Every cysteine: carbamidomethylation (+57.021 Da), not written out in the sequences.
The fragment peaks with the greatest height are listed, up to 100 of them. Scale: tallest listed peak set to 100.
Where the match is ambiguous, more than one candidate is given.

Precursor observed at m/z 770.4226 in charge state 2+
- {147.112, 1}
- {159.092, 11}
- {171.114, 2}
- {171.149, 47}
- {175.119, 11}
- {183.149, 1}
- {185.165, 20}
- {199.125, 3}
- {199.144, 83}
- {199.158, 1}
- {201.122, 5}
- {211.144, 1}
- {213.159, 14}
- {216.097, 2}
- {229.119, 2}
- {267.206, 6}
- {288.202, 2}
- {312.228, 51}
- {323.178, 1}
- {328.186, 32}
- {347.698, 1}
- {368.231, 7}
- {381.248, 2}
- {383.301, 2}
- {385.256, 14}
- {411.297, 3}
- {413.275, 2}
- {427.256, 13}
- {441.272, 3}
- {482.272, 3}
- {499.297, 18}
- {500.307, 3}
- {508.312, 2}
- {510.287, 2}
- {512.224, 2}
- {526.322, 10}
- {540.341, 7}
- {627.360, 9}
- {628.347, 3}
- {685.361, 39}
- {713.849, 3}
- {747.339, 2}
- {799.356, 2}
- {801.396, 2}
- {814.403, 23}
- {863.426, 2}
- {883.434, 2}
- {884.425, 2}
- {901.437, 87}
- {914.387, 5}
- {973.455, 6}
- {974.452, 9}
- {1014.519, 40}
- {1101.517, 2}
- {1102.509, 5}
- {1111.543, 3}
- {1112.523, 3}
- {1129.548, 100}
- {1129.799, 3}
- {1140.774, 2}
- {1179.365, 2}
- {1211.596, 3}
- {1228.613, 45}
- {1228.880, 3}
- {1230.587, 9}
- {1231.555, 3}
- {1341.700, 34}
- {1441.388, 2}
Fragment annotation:
* 175.119 = y(1)
* 288.202 = y(2)
* 385.256 = y(3)
* 499.297 = y(4)
* 685.361 = y(6)
* 814.403 = y(7)
* 901.437 = y(8)
* 1014.519 = y(9)
* 1129.548 = y(10)
* 1228.613 = y(11)
* 1341.700 = y(12)
* 199.144 = b(2)
* 312.228 = b(3)
* 411.297 = b(4)
* 526.322 = b(5)
* 368.231 = y(3)-17
* 482.272 = y(4)-17
* 1111.543 = y(10)-18
* 1112.523 = y(10)-17
* 1211.596 = y(11)-17
* 508.312 = b(5)-18
* 171.149 = a(2)
* 383.301 = a(4)
* 183.149 = int. PI-28
* 185.165 = int. VL-28
* 201.122 = int. IS
* 211.144 = int. PI
* 213.159 = int. VL
* 229.119 = int. DI
* 328.186 = int. LVD
* 427.256 = int. VLVD
* 441.272 = int. LVDI
Suggested sequence: VVLVDISEGENPIR (99%)
Formula: C67H114N18O23
Matched intensity: 85%
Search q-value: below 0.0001
Protein: Transporter (Bd2546, Q6MK65)
Position in protein: 144-157
Order taken from the database: G9-E10

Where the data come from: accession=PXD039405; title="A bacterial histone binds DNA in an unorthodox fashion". Conditions of this sample: organism: Bdellovibrio bacteriovorus; material: cells; extract: whole cell extract; method: Q Exactive, HCD, 120 min gradient. The digesting enzyme was trypsin. The data were collected using HCD fragmentation.